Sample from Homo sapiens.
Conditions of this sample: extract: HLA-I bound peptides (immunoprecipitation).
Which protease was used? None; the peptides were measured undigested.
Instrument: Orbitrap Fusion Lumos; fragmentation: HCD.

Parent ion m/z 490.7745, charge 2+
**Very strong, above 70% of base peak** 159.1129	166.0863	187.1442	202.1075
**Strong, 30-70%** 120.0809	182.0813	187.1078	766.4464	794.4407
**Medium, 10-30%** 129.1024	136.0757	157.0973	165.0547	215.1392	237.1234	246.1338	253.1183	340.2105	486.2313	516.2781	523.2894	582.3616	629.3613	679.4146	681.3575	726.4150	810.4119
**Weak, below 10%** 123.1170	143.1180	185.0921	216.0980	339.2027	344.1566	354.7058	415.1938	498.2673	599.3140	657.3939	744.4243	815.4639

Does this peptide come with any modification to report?
None.

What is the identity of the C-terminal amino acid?
F = phenylalanine.

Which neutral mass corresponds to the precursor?
From (m/z − 1.00728) × 2 we get 979.534 Da.

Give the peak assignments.
120.0809  imm(F)
159.1129  a2+
166.0863  y1+
187.1078  b2+
237.1234  y2+
657.3939  b6+
681.3575  y6+
726.4150  b7-H2O+
744.4243  b7+
794.4407  y7+
815.4639  b8+

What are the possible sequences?
1) SVIKQTSAF (confident)